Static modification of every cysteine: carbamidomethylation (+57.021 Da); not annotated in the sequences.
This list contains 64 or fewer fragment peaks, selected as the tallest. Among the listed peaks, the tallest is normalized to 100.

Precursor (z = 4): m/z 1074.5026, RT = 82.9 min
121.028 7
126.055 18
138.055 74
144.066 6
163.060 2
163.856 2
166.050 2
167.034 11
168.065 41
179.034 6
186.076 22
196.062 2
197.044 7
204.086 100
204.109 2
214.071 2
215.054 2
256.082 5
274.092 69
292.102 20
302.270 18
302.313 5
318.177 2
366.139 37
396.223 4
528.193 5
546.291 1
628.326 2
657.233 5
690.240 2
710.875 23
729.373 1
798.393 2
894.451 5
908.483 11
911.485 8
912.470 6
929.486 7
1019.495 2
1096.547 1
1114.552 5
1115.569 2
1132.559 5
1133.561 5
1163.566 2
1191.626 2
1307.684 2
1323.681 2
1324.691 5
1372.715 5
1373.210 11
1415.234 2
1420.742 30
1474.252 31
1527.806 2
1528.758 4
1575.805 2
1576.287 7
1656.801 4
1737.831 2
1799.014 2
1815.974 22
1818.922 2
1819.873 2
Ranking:
* IADTN(HexNAc3Hex4NeuAc1)ITSIPQGLPPSLTELHLDGNK via the M+2 peak, 90%
Intensity explained: 80% | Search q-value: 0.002 | Source protein: Decorin (DCN, P07585) | Location: 207-232 | Taxon: Homo sapiens | Observed mass: 4293.981 Da (M+2 peak) | Order taken from the database: I1-I6, S8-I9, P10-L13, P15-H21, L22-D23, G24-K26
Labelled peaks: HexNAc oxonium (204.086), HexNAc fragment oxonium (138.055), NeuAc-H2O oxonium (274.092), HexNAc-2H2O oxonium (168.065), HexHexNAc oxonium (366.139), Y1++ (1474.252), y13+ (1420.742), y13++ (710.875), y17+ (1815.974), HexNAc-H2O oxonium (186.076), NeuAc oxonium (292.102), Y0++ 13C (1373.210), y17++ (908.483), b9-H2O+ (911.485), b9+ (929.486), b9-NH3+ (912.470), HexNAc fragment oxonium (144.066), HexHexNAcNeuAc oxonium (657.233), b13+ (1324.691), Hex2HexNAc oxonium (528.193), Y0++ (1372.715), int. IPQG (396.223), Y3++ (1656.801), y12+ (1323.681), b6+ (628.326), Y4++ (1737.831), b13-NH3+ (1307.684), b8-H2O+ (798.393), Y2++ (1575.805), y3+ (318.177), y5+ (546.291), b7+ (729.373)

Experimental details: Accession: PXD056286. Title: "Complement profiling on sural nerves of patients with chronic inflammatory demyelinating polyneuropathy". The sample is from Homo sapiens. The sample: material: sural nerve. The proteins underwent trypsin digestion. Fragment spectra were generated by HCD and measured on Q Exactive HF.